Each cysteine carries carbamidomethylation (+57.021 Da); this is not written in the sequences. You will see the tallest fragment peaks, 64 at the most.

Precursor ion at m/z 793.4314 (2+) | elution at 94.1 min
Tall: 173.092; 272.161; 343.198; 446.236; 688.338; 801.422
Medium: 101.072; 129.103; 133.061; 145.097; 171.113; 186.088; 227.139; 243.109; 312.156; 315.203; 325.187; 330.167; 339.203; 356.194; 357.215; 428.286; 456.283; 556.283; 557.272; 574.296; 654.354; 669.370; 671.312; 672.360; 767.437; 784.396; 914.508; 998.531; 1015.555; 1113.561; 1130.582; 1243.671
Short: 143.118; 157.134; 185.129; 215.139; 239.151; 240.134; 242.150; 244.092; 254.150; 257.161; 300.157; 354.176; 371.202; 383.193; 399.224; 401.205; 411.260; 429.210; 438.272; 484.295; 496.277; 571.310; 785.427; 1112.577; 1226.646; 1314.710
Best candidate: TAVAIDTILNQKGQN
Estimated confidence: very high
Modifications: none; Elemental formula: C67H116N20O24; Matched intensity: 86%; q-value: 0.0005; Taxon: Marchantia polymorpha; Precursor neutral mass: 1584.848 Da; Order taken from the database: T1-A2, K12-Q14
Assignments:
173.092,b2
272.161,b3
343.198,b4
801.422,y7
688.338,y6
446.236,y4
145.097,a2
1130.582,y10
325.187,b4-H2O
243.109,y2-H2O
574.296,y5
456.283,b5
171.113,AV internal
784.396,y7-NH3
914.508,y8
186.088,GQ internal
557.272,y5-NH3
1113.561,y10-NH3
998.531,y9-NH3
672.360,b7
1015.555,y9
1243.671,y11
671.312,y6-NH3
330.167,IDT internal
133.061,y1
315.203,a4
312.156,IDT-H2O internal
101.072,Imm-Q
428.286,a5
356.194,LNQ internal
767.437,b8-H2O
371.202,NQK internal
1314.710,y12
242.150,AVA internal
438.272,b5-H2O
185.129,AI internal
399.224,VAID internal
401.205,AIDT internal
157.134,AI-CO internal
254.150,b3-H2O
429.210,y4-NH3
571.310,b6
257.161,QK internal
143.118,AV-CO internal
215.139,TI internal
244.092,y2-NH3
1112.577,y10-H2O
300.157,AID internal
1226.646,y11-NH3

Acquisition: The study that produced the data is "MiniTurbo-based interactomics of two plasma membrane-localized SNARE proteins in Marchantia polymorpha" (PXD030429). Species sampled: Marchantia polymorpha. The digestion used trypsin. Tandem mass spectra were obtained on Q Exactive by means of HCD fragmentation.